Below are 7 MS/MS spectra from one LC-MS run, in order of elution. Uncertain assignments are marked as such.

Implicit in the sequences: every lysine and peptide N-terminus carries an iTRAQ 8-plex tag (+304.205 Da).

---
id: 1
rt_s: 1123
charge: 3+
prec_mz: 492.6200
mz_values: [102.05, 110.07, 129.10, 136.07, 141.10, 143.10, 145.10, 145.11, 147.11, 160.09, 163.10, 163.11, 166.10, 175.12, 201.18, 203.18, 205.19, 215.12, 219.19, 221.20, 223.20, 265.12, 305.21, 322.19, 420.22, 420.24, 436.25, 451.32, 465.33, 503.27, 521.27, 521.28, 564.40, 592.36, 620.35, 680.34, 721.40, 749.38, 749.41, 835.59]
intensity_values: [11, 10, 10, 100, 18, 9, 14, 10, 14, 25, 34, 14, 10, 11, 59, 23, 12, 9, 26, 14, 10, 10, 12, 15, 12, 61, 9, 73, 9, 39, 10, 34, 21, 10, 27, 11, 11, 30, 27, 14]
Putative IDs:
- DTVEYLK 0.99
Fragment matches: 451.32 -> y1; 564.40 -> y2; 420.24 -> b1; 521.28 -> b2; 620.35 -> b3; 503.27 -> b2-H2O; 592.36 -> a3; 102.05 -> imm. E; 136.07 -> imm. Y; 305.21 -> cleaved tag

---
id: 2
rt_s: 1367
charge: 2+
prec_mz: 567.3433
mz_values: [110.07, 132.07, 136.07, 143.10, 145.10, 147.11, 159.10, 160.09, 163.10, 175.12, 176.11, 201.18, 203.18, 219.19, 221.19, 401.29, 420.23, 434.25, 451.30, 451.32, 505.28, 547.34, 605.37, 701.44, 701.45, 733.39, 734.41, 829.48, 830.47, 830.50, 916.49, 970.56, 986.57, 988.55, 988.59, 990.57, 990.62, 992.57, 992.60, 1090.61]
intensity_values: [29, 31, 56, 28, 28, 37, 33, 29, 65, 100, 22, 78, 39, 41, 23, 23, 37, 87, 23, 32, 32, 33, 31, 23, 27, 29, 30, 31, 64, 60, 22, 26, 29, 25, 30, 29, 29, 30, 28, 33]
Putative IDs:
- EAVELLR 0.55
- ELADILR 0.30
- EVAELIR 0.05
Fragment matches under the best match: 175.12 -> y1; 401.29 -> y3; 434.25 -> b1; 505.28 -> b2

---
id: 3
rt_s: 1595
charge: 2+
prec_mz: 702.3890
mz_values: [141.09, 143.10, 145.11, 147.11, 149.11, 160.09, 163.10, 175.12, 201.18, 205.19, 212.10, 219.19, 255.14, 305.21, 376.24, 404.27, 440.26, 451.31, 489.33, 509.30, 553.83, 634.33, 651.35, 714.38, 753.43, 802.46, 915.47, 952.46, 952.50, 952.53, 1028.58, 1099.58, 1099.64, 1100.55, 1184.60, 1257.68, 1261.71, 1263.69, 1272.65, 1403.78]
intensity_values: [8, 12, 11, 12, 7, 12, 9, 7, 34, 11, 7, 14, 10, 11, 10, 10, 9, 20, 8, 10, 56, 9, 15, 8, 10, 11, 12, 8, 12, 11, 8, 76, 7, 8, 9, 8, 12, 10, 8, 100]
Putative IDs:
- FGIMPNPAPR 0.90
Fragment matches: 175.12 -> y1; 440.26 -> y4; 651.35 -> y6; 952.50 -> y9; 509.30 -> b2; 753.43 -> b4; 255.14 -> y2-NH3; 634.33 -> y6-NH3

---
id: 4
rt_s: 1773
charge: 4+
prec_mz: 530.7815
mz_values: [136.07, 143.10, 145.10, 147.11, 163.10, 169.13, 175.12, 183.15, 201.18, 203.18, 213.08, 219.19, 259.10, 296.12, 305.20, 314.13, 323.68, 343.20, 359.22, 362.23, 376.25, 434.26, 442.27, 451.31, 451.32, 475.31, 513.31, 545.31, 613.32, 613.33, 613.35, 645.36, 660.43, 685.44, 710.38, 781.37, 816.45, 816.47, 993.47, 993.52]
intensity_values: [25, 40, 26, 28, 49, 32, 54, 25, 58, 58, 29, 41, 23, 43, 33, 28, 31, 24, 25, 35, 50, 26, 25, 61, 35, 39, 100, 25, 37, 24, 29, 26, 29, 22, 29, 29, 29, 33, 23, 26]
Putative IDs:
- EM[+15.9949]AEIFGEEIAEK 0.90
Fragment matches: 451.32 -> y1; 434.26 -> b1; 781.37 -> b4

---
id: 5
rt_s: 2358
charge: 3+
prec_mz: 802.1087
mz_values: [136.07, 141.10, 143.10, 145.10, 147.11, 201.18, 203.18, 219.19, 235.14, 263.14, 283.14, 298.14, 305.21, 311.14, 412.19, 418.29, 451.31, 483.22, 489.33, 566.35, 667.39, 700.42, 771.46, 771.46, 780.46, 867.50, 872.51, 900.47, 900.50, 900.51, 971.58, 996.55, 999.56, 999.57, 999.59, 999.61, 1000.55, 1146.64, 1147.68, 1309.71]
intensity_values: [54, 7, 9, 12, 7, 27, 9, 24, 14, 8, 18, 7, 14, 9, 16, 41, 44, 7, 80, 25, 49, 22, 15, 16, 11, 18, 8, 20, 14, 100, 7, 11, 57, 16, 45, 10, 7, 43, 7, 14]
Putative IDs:
- LAPNAEVFYVESLTDK 0.99
Fragment matches: 451.31 -> y1; 566.35 -> y2; 667.39 -> y3; 780.46 -> y4; 867.50 -> y5; 996.55 -> y6; 418.29 -> b1; 489.33 -> b2; 700.42 -> b4; 771.46 -> b5; 900.51 -> b6; 999.57 -> b7; 1146.64 -> b8; 1309.71 -> b9; 872.51 -> a6; 971.58 -> a7; 235.14 -> YV-CO internal; 263.14 -> YV internal; 283.14 -> FY-CO internal; 311.14 -> FY internal; 136.07 -> imm. Y; 305.21 -> cleaved tag

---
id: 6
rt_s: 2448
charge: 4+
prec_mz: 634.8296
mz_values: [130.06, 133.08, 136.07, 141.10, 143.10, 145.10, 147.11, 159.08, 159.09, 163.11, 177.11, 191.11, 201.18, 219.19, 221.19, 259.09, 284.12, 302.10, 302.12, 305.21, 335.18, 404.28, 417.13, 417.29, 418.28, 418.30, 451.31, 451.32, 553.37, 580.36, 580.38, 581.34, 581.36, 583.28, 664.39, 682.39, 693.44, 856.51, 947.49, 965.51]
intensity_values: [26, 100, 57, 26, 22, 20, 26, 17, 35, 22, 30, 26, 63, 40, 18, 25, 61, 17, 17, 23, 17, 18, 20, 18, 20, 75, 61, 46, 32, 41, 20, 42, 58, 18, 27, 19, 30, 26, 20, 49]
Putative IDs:
- LYTPADLGEDWDYLEK 0.90
Fragment matches: 451.32 -> y1; 580.36 -> y2; 693.44 -> y3; 856.51 -> y4; 418.30 -> b1; 581.36 -> b2; 965.51 -> b6; 664.39 -> b3-H2O; 553.37 -> a2; 284.12 -> PAD internal; 136.07 -> imm. Y; 159.09 -> imm. W

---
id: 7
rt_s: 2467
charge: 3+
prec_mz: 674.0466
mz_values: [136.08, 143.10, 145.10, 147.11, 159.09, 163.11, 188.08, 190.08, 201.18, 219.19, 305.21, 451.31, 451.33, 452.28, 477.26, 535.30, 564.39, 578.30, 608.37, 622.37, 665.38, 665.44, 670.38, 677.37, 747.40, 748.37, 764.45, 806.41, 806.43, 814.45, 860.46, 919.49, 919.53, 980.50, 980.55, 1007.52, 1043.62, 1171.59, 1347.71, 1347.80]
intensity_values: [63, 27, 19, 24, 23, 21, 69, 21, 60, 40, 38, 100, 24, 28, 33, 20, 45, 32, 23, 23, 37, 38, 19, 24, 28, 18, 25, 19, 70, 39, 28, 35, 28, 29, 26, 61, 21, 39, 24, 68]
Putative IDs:
- FGVGVSEILGSPVEAVR 0.90
Fragment matches: 670.38 -> y6; 452.28 -> b1; 608.37 -> b3; 665.38 -> b4; 764.45 -> b5; 305.21 -> cleaved tag

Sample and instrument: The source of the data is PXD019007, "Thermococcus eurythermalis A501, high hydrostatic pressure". The biological material was derived from Thermococcus eurythermalis. Experimental condition: strain: A501; material: cells; medium: Thermococcales rich medium; genome: CP008887-CP008888. Cleaved with trypsin. Spectrometer: TripleTOF 5600.